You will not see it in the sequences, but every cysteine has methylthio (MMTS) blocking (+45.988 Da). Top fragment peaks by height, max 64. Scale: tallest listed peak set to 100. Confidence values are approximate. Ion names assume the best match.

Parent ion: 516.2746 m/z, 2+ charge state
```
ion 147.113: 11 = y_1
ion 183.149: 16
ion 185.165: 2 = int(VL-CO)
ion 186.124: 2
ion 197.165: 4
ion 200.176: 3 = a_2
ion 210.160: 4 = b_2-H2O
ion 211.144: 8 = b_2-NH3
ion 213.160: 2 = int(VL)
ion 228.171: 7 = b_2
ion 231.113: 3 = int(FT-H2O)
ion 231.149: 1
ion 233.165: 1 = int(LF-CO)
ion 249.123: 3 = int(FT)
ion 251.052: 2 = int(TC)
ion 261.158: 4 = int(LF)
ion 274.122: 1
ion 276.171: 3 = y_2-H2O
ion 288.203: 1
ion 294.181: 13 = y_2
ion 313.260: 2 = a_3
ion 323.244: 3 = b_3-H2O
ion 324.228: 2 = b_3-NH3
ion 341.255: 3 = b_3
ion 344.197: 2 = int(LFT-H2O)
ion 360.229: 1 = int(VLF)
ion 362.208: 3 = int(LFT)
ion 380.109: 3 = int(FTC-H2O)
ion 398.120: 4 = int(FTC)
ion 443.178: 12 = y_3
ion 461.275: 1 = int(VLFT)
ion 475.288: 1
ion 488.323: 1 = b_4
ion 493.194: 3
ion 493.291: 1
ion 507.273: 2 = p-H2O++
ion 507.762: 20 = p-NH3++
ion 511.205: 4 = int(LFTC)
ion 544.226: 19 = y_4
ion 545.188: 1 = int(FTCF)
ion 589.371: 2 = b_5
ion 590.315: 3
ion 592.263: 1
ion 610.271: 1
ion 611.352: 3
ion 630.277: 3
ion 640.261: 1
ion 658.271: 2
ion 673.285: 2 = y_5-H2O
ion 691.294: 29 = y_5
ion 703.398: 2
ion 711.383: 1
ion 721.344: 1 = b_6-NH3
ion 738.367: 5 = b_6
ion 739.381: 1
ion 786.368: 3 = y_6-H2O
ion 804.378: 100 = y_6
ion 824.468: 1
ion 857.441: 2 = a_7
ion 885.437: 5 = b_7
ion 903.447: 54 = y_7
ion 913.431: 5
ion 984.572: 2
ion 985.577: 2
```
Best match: KVLFTCFK
Probability: 99%
Alternative assignments: n/a
Mods: only the fixed ones | Elemental formula: C49H78N10O10S2 | Precursor error: +0.3 ppm | Share of listed intensity explained: 85% | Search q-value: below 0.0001

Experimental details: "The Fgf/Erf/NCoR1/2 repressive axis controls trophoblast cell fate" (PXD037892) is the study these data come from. The biological material was derived from Mus musculus. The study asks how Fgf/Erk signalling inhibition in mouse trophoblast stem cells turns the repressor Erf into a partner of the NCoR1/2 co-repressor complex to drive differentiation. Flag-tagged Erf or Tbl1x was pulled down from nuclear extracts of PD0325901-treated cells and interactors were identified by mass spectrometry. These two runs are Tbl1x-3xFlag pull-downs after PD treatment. Enzymatic digestion was performed using trypsin. Fragmented using HCD.